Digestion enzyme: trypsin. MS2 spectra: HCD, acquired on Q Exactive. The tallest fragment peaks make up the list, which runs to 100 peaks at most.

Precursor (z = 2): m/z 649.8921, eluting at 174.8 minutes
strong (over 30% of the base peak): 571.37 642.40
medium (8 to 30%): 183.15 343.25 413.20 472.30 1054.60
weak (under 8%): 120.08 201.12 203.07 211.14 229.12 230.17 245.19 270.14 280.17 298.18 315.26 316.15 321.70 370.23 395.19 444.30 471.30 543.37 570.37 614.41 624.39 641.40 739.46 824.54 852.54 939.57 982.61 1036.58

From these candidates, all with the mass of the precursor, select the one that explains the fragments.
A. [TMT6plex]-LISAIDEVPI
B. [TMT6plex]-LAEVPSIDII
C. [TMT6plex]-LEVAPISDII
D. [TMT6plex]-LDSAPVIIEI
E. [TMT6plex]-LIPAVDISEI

Pick C, [TMT6plex]-LEVAPISDII. Match counts for b and y ions: 3 for A, 6 for B, 9 for C, 1 for D and 1 for E.

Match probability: 99%
Peak labels:
642.40 → b4+
571.37 → b3+
472.30 → b2+
1054.60 → b8+
183.15 → PI-CO internal
413.20 → PISD internal
343.25 → b1+
543.37 → a3+
852.54 → b6+
230.17 → intact tag
211.14 → PI internal
280.17 → PIS-H2O internal
201.12 → IS internal
614.41 → a4+
444.30 → a2+
245.19 → y2+
298.18 → PIS internal
739.46 → b5+
624.39 → b4-H2O+
203.07 → SD internal
315.26 → a1+
824.54 → a6+
939.57 → b7+
1036.58 → b8-H2O+
229.12 → EV internal
316.15 → ISD internal